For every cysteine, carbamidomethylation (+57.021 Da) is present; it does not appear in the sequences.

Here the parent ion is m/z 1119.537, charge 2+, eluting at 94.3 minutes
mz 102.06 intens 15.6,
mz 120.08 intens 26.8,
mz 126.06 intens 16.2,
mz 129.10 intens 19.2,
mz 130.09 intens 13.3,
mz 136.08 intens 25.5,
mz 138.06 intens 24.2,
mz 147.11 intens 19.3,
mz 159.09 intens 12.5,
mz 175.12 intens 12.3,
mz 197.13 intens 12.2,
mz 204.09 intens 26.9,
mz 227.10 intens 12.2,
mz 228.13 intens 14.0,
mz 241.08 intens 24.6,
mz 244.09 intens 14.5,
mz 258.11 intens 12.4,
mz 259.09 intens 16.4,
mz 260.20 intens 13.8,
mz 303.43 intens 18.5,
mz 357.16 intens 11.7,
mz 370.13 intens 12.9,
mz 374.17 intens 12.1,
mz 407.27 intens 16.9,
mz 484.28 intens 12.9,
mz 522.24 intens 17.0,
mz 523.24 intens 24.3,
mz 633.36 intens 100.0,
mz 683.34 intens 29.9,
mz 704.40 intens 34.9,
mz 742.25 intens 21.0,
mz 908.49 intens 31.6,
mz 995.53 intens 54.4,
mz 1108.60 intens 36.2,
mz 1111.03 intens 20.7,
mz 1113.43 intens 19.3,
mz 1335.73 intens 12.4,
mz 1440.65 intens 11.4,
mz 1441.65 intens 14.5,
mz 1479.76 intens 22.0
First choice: QEEENEGSNILSGFAPEFLK
ID confidence: almost certain
Modified residues: none
Matched intensity: 69%
Backbone bonds with an ion: 11 of 19
Peptide ends: one end was not made by the enzyme
Order not fixed by the main ion series: Q1-E2, E3-E6, G7-S8, N9-I10, G13-F14, P16-E17
Annotation: y1 147.11, y2 260.20, y3 407.27, y5 633.36, y6 704.40, y8 908.49, y9 995.53, y10 1108.60, y12 1335.73, y14 1479.76, b2 258.11, y1-H2O 129.10, y1-NH3 130.09, b2-NH3 241.08, b3-NH3 370.13, b6-NH3 742.25, b10-NH3 1113.43, prec-NH3 2+ 1111.03, internal PE 227.10, internal NI 228.13, internal EN 244.09, internal EE 259.09, internal PEF 374.17, imm. E 102.06, imm. F 120.08

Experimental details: Digestion protease: trypsin. Ions fragmented via HCD.